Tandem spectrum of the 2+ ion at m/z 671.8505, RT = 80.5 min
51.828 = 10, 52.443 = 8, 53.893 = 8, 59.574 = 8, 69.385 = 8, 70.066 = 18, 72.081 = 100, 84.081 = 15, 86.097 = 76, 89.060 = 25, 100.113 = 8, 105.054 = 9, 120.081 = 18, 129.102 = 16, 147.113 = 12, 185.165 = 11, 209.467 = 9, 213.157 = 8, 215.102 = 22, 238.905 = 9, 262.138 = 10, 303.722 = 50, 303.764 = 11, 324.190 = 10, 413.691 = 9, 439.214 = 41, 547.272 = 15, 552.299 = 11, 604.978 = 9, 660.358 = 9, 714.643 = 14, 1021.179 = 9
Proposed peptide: [Gln->pyro-Glu]-QIVDLMLADVDK - very high
Modified residues: cyclisation to pyroglutamate on the N-terminus | Molecular formula: C59H99N13O20S | Precursor error: +1.1 ppm | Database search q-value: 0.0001 | Protein match: ATP-binding subunit ClpA (ClpA) (FTRO_0080070, A0A3F3H4L1) | Position in protein: 623-634 | Organism: Fructobacillus tropaeoli
Peak annotations:
mz,ion
72.081,immonium V
86.097,immonium L/I
439.214,b4
215.102,int VD
129.102,y1-H2O
84.081,immonium K-NH3
547.272,y5
147.113,y1
185.165,int IV-CO
552.299,b5
324.190,b3
262.138,y2
660.358,y6
213.157,int IV

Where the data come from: The sample was taken from Fructobacillus tropaeoli. Sample conditions: strain: CRL 2034; material: cell-free extract; medium: MRSf; time: 24 h growth; extract: size-exclusion chromatography selenium peak fraction, trypsin digest. The digest was prepared with trypsin. Acquisition: HCD on Q Exactive HF.